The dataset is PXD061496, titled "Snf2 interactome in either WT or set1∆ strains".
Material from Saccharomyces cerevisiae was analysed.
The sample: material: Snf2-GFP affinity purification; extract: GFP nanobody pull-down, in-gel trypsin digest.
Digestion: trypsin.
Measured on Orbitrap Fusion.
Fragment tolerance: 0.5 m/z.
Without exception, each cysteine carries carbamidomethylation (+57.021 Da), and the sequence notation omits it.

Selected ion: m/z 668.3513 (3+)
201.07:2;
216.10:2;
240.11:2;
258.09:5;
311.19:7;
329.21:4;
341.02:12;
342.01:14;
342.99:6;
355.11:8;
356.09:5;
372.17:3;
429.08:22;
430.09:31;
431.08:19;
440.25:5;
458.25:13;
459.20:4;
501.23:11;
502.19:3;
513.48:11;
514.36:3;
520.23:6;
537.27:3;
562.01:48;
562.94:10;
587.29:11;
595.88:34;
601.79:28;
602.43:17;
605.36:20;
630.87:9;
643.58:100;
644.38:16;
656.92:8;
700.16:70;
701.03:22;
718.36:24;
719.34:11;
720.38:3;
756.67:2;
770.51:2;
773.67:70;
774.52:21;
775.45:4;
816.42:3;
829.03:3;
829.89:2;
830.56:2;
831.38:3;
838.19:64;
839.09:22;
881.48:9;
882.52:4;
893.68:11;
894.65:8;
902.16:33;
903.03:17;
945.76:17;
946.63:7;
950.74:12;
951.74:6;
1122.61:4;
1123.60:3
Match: unidentified